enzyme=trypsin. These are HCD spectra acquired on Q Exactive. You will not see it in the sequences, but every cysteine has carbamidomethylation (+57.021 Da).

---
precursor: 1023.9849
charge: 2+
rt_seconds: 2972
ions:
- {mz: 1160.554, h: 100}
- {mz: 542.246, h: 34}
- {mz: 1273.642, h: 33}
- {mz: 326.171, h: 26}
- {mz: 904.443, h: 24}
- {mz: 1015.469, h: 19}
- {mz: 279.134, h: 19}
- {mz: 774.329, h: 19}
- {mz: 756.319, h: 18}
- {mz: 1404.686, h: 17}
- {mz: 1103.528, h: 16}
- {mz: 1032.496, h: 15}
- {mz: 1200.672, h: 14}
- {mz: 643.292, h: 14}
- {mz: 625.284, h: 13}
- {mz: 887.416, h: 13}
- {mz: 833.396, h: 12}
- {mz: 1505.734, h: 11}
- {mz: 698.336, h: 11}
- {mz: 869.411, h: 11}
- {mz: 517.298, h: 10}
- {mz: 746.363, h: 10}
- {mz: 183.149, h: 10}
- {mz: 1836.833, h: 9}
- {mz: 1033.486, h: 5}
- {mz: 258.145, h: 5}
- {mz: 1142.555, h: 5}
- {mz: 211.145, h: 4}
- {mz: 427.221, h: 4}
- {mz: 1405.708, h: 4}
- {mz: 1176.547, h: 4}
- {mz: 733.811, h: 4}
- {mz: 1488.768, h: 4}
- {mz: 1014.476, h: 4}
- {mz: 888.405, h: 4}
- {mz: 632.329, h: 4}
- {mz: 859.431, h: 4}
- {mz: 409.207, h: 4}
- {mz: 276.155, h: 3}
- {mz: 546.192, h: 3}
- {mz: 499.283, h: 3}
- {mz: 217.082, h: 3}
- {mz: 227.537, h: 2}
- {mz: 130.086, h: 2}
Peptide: PLDTDTMIGAQASNDQLEK (99%)
Monoisotopic mass: 2045.9575 Da; Precursor error: -1.1 ppm; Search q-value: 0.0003; Termini: one end was not made by the enzyme; Order taken from the database: P1-L2, Q16-L17, E18-K19
Matched peaks: y1-NH3 = 130.09, a2 = 183.15, b2 = 211.15, DT internal = 217.08, y2-H2O = 258.15, y2 = 276.16, b3 = 326.17, b4-H2O = 409.21, b4 = 427.22, y4-H2O = 499.28, y4 = 517.30, b5 = 542.25, b6-H2O = 625.28, y5 = 632.33, b6 = 643.29, y6 = 746.36, b7-H2O = 756.32, b7 = 774.33, y7 = 833.40, b8-H2O = 869.41, b8 = 887.42, y8 = 904.44, y9-H2O = 1014.48, b10 = 1015.47, y9 = 1032.50, y10 = 1103.53, y11-H2O = 1142.56, y11 = 1160.55, y12 = 1273.64, y13 = 1404.69, y14 = 1505.73, y17 = 1836.83